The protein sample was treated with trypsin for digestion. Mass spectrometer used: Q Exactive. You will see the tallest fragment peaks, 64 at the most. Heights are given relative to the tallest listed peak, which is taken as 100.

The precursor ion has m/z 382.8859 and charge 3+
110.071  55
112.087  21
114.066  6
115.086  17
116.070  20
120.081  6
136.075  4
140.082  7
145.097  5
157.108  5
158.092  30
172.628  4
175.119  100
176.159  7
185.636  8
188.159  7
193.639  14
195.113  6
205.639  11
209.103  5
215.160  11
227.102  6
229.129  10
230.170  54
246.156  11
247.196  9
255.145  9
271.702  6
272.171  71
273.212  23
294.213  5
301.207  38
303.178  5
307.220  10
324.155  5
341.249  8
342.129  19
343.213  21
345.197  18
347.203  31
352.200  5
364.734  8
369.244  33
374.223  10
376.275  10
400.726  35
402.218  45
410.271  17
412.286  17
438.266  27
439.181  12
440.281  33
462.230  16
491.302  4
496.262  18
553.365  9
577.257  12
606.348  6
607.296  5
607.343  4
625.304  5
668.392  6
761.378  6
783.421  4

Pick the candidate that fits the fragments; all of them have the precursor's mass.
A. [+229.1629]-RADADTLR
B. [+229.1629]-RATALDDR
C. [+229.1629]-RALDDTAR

Result: C, [+229.1629]-RALDDTAR.

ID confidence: secure, 99%
Peak assignments:
175.119 → y1
246.156 → y2
347.203 → y3
462.230 → y4
577.257 → y5
761.378 → y7
193.639 → b1^2
343.213 → b4^2
400.726 → b5^2
157.108 → y1-H2O
158.092 → y1-NH3
229.129 → y2-NH3
440.281 → b2-NH3
553.365 → b3-NH3
668.392 → b4-NH3
783.421 → b5-NH3
112.087 → immonium R-NH3
230.170 → cleaved tag